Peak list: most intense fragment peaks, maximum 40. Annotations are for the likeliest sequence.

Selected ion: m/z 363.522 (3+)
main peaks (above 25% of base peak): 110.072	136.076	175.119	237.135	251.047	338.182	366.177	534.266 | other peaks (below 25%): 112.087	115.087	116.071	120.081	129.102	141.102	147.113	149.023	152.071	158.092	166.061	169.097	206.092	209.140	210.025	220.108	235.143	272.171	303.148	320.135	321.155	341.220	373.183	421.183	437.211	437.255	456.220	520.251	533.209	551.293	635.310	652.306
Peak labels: y2 at 338.182 | y1 at 175.119 | b2 at 237.135 | b3 at 366.177 | H immonium at 110.072 | y4-NH3 at 534.266 | Y immonium at 136.076 | y1-NH3 at 158.092 | y2-NH3 at 321.155 | b5-H2O at 520.251 | y4 at 551.293 | b4 at 437.211 | b6 at 652.306 | y3 at 437.255 | R-NH3 immonium at 112.087 | a2 at 209.140 | y5-NH3 at 635.310
Proposed peptides:
- VHEATNVYR (confident)
Mods: none
Formula: C47H73N15O15
Monoisotopic mass: 1087.5411 Da
Share of listed intensity explained: 60%
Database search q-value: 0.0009
Species: Synechococcus elongatus
Measured neutral mass: 1087.544 Da

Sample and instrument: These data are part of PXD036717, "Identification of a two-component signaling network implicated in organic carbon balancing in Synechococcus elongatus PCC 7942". Organism of origin: Synechococcus elongatus PCC 7942 = FACHB-805. Experimental condition: strain: PCC 7942; material: cells; genotype: sucrose export strain (CscB-SPS); extract: streptavidin-enriched biotinylated proteins; comparison: ManS-APEX2 bait versus parent strain without fusion. Digestion was done with trypsin. These spectra were measured on Q Exactive. Where isotope peaks gave a fragment's charge, it was converted to its singly charged m/z.